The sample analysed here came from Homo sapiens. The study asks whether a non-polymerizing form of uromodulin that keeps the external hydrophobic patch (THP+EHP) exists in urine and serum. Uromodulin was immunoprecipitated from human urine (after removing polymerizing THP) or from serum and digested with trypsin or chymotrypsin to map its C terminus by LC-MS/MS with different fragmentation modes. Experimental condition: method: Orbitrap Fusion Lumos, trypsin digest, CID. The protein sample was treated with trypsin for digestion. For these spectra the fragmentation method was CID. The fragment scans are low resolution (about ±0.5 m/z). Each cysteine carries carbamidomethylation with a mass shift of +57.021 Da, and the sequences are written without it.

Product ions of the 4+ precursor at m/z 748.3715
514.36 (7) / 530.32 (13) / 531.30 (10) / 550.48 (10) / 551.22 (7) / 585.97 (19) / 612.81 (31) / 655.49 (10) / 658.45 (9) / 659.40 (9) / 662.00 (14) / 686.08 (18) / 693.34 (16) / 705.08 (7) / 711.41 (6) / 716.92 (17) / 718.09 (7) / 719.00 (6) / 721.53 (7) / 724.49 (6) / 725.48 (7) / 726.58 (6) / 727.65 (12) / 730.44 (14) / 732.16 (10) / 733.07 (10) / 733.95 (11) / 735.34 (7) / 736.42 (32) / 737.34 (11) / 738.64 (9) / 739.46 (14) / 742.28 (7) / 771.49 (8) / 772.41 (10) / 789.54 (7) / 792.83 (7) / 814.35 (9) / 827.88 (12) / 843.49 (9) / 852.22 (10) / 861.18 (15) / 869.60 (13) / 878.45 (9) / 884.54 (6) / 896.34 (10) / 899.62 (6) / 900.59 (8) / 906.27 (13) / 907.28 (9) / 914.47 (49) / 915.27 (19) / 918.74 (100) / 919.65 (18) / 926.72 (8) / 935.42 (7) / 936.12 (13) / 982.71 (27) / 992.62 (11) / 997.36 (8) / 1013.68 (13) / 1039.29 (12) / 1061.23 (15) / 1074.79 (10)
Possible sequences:
1. SYCVDFAAIQPQIALLQEM(+15.99)HVTHFR, highly likely, 85%
Molecular formula: C134H204N36O38S2
Precursor mass error: -0.3 ppm
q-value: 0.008
Taxon: Homo sapiens
Observed mass: 2989.457 Da
Assignments: y15(3+) = 612.81; b6 = 772.41; b8-H2O or b16(2+) = 896.34; b8 or y23(3+) = 914.47; y15(2+) = 918.74; y16(2+) = 982.71; y17(2+) = 1039.29; y18(2+) = 1074.79